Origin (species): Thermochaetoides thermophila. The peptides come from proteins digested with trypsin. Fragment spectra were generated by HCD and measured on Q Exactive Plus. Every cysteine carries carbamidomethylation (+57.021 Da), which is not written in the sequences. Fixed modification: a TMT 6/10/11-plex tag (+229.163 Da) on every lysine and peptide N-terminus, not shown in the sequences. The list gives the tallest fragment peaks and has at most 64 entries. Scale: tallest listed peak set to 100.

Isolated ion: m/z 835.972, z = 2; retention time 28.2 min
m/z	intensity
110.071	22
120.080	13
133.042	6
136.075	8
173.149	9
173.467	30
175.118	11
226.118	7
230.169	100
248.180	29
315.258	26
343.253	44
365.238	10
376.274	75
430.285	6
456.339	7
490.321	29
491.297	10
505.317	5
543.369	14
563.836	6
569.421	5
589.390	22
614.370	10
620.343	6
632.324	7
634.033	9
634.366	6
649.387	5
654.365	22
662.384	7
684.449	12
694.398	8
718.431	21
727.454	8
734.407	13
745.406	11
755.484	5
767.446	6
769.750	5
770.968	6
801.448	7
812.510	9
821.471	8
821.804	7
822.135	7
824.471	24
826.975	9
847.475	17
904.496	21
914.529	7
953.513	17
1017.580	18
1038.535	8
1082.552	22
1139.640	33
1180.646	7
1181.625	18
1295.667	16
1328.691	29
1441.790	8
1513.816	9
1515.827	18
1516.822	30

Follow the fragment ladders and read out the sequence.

The precursor appears at m/z 835.972 with charge 2+; its neutral mass is 1669.929 Da.

y-ion ladder, read starting at the C-terminus, from H2O plus a proton (19.018):
y1 376.274: +357.256 = K(+229.16)
y2 491.297: +115.023 = D
y3 654.365: +163.068 = Y
y4 767.446: +113.081 = L/I
y5 824.471: +57.025 = G
y6 953.513: +129.042 = E
y7 1082.552: +129.039 = a gap consistent with E
y8 1181.625: +99.073 = V
y9 1328.691: +147.066 = F
Intact peptide (MH+) less the final y ion: 342.25 = L/I with the terminal +229.16

b ions, from the N-terminus, starting at a proton (1.007):
b1 343.253: +342.246 = L/I with the terminal +229.16
b2 490.321: +147.068 = F
b3 589.390: +99.069 = V
b4 718.431: +129.041 = a gap consistent with E
b5 847.475: +129.044 = E
b6 904.496: +57.021 = G
b7 1017.580: +113.084 = L/I
b8 1180.646: +163.066 = Y
b9 1295.667: +115.021 = D
How far from the last b ion to MH+ minus water? 357.26 = K(+229.16)

These singly charged ions give only part of the sequence: LFV[gap 129.041]EGLYDK. Leu and Ile weigh the same, so both are written L.

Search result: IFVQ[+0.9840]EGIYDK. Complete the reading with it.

Gap 129.041 -> Q[+0.9840] (129.043)
Whole peptide: calculated 1669.933 Da, measured 1669.929.

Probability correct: 99%
Fragment matches:
m/z 120.080: Imm-F
m/z 136.075: Imm-Y
m/z 230.169: intact tag
m/z 315.258: a1
m/z 343.253: b1
m/z 376.274: y1
m/z 490.321: b2
m/z 491.297: y2
m/z 589.390: b3
m/z 654.365: y3
m/z 718.431: b4
m/z 767.446: y4
m/z 824.471: y5
m/z 847.475: b5
m/z 904.496: b6
m/z 953.513: y6
m/z 1017.580: b7
m/z 1082.552: y7
m/z 1180.646: b8
m/z 1181.625: y8
m/z 1295.667: b9
m/z 1328.691: y9